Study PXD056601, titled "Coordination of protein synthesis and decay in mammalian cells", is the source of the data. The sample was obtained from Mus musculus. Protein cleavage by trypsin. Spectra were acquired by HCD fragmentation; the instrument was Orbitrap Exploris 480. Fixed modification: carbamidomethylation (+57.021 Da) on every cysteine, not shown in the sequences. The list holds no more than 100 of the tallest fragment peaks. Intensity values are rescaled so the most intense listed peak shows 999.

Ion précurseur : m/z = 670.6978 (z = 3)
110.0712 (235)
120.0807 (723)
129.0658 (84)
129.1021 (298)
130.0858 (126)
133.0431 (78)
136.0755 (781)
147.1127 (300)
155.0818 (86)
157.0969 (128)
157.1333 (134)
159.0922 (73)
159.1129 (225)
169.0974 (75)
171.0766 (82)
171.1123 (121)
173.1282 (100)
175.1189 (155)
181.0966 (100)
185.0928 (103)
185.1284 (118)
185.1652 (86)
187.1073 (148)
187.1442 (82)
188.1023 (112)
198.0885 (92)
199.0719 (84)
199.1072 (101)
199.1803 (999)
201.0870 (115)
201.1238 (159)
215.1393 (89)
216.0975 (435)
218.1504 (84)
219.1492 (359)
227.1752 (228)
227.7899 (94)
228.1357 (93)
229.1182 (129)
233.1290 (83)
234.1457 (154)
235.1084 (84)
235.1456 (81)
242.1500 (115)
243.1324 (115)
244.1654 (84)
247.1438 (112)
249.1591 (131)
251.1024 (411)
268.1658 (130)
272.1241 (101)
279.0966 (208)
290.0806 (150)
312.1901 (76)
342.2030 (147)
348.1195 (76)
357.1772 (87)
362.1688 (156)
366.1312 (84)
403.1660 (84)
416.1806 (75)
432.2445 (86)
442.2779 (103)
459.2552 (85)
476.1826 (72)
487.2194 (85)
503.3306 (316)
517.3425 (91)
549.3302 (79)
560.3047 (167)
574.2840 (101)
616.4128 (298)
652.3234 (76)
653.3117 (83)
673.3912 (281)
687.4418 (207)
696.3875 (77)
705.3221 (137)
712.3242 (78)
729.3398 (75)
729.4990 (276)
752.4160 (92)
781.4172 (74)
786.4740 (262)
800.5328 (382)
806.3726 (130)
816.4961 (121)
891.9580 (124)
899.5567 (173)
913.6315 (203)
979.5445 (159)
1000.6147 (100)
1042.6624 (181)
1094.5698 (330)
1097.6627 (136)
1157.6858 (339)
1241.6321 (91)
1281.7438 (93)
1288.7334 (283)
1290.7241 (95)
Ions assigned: 147.1127 (y1 +K) | 218.1504 (y2 +A) | 159.1129 (y3²⁺ +V) | 432.2445 (y4 +D) | 560.3047 (y5 +Q) | 673.3912 (y6 +L) | 786.4740 (y7 +I) | 899.5567 (y8 +L) | 1000.6147 (y9 +T) | 1097.6627 (y10 +P) | 549.3302 (y10²⁺) | 1281.7438 (y12 +PS) | 216.0975 (b2 +NT) | 416.1806 (b4 +AE) | 487.2194 (b5 +A) | 729.3398 (b7 +LE) | 129.1021 (y1-H2O) | 130.0858 (y1-NH3) | 201.1238 (y2-NH3) | 198.0885 (b2-H2O) | 199.0719 (b2-NH3) | 712.3242 (b7-NH3) | 188.1023 (a2) | 272.1241 (AEA internal) | 312.1901 (PTL internal) | 357.1772 (LQD internal)
Hits:
1. NTAEALEPSPTLILQDVAK (prob. 0.99)
Chemical formula: C88H148N22O31; Calculated monoisotopic mass: 2009.0681 Da; Intensity explained: 23%; Cleavages seen: 14 of 18; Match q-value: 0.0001; Source protein: Tumor-associated glycoprotein E4 (Pvr, Q60977); Taxon: Mus musculus; Order not fixed by the main ion series: N1-T2, A3-E4, L6-E7, P8-S9